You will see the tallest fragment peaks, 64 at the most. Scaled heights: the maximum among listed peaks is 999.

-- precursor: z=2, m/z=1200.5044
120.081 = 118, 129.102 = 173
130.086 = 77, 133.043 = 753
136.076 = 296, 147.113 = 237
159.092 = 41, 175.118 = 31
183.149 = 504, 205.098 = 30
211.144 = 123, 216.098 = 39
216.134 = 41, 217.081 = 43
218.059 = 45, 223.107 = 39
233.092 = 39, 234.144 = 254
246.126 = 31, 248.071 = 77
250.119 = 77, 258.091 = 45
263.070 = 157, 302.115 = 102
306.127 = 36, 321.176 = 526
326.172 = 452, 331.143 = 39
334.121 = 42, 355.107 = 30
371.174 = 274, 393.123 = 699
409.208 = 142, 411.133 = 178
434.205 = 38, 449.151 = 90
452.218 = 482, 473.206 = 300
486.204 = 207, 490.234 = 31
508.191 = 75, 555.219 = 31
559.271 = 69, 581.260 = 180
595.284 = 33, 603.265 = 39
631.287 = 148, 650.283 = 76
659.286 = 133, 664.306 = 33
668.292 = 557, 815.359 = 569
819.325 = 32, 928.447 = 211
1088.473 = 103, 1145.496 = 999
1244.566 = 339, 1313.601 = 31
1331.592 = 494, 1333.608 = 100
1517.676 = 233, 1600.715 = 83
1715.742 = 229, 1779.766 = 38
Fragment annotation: y10 (1145.496), Imm-C(cam) (133.043), b3-H2O (393.123), y7 (815.359), y6 (668.292), y3 (321.176), internal PI-CO (183.149), y12 (1331.592), y4 (452.218), internal PID (326.172), y11 (1244.566), internal PIDM[Oxidation] (473.206), Imm-Y (136.076), internal C[Carbamidomethyl]PI (371.174), y2 (234.144), y1 (147.113), y13 (1517.676), y15-CH4SO (1715.742), y8 (928.447), internal C[Carbamidomethyl]PID (486.204), y5 (581.260), b3 (411.133), y1-H2O (129.102), internal DM[Oxidation] (263.070), internal PIDM[Oxidation]W (659.286), internal PI (211.144), Imm-F (120.081), y9 (1088.473), internal DM[Oxidation]W (449.151), y14-CH4SO (1600.715), y1-NH3 (130.086), internal SC[Carbamidomethyl] (248.071), y6-H2O (650.283), b4 (508.191), internal C[Carbamidomethyl]P (258.091), internal GC[Carbamidomethyl] (218.059), internal SE (217.081), internal M[Oxidation]W (334.121), Imm-W (159.092), y2-H2O (216.134), a2 (223.107), b2-H2O (233.092), internal GC[Carbamidomethyl]I (331.143), b5-H2O (603.265), y4-H2O (434.205), internal M[Oxidation]W-CO (306.127)
Likeliest peptide: YSC[Carbamidomethyl]PIDM[Oxidation]WSVGC[Carbamidomethyl]IFSEMSSK (confidence 99%)
Molecular formula: C103H154N24O34S4 | Monoisotopic mass: 2398.9942 Da | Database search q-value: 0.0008

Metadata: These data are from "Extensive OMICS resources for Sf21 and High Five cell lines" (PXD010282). Species listed for the study: Spodoptera frugiperda and Trichoplusia ni. Conditions of this sample: strain: Sf21; material: cells; extract: tryptic peptides, high pH reversed-phase prefractionated; method: MaxQuant Andromeda peak list, HCD FTMS. The peptides result from digestion with trypsin. Charge deconvolution was applied to those fragments whose charge was readable.